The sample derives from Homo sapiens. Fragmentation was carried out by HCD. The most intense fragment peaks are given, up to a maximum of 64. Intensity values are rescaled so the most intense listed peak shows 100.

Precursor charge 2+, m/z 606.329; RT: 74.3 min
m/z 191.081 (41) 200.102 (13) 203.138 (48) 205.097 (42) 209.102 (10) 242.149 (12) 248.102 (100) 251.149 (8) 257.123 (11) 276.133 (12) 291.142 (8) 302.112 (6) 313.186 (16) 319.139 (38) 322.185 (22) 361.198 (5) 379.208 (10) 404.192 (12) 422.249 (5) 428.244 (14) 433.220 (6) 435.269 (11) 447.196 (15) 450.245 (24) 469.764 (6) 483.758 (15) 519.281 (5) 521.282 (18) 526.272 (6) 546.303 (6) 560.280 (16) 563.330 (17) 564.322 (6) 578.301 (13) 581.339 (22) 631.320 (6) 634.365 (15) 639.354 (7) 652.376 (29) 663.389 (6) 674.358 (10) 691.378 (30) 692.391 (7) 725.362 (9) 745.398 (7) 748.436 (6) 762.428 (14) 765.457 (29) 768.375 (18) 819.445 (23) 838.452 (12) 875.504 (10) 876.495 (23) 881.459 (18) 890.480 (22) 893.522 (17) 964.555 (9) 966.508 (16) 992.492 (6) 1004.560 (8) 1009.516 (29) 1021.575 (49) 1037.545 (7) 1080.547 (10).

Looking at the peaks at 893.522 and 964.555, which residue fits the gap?
The gap amounts to 71.033; the matching residue is alanine (A) at residue mass 71.037.

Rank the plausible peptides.
(+43.01)-FGAQLAHIQAL, 0.99

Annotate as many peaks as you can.
248.10	b2
1021.58	y10
203.14	y2
191.08	b1
319.14	b3
652.38	y6
1009.52	b9
765.46	y7
450.25	QLAH internal
876.50	y8-NH3
322.19	LAH internal
581.34	y5
768.38	b7
881.46	b8
893.52	y8
560.28	b5
313.19	y3-H2O
447.20	b4
200.10	AQ internal
242.15	QL internal
257.12	GAQ internal
435.27	LAHI internal
379.21	HIQ internal
209.10	AH internal
1080.55	b10
964.56	y9
291.14	a3
251.15	HI internal
748.44	y7-NH3
992.49	b9-NH3
631.32	b6

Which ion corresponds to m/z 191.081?
For m/z 191.081, the assignment is b1: the first residue (F), charge 1+.

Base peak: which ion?
Peak at m/z 248.102, assigned b2: the first 2 residues (FG), charge 1+.